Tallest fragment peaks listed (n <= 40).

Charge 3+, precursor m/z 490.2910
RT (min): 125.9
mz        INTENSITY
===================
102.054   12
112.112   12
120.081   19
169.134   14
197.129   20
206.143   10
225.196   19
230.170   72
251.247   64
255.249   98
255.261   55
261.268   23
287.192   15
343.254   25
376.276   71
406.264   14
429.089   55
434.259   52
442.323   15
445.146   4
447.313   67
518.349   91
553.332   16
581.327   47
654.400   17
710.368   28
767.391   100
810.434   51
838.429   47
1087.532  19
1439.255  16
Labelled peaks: 767.391: b5, 518.349: y3, 230.170: intact tag, 376.276: y1, 447.313: y2, 434.259: b2, 810.434: a6, 581.327: b3, 838.429: b6, 710.368: b4, 120.081: imm(F), 553.332: a3, 287.192: b1, 406.264: a2, 102.054: imm(E)
Best match: (tmt)-GFFEGAIAAK(tmt) 0.99
PTMs: a TMT 6/10/11-plex tag on the N-terminus and a TMT 6/10/11-plex tag on K10; Monoisotopic mass: 1467.8491 Da; Error: +1.4 ppm; Intensity explained: 60%; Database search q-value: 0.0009; Order not fixed by the main ion series: none

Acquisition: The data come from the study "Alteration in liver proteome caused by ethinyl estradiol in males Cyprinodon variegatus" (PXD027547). The sample derives from Cyprinodon variegatus. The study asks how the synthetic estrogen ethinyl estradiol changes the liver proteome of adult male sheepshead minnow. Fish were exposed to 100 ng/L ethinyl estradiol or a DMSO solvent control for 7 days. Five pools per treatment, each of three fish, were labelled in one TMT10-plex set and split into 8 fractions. Recorded for this sample: run type: fraction series; material: liver; sex: male; TMT mix: 5 ethinyl estradiol 100 ng/L pools and 5 solvent control (DMSO) pools; time: 7 days exposure. Digested with trypsin. For these measurements the instrument was LTQ Orbitrap Elite.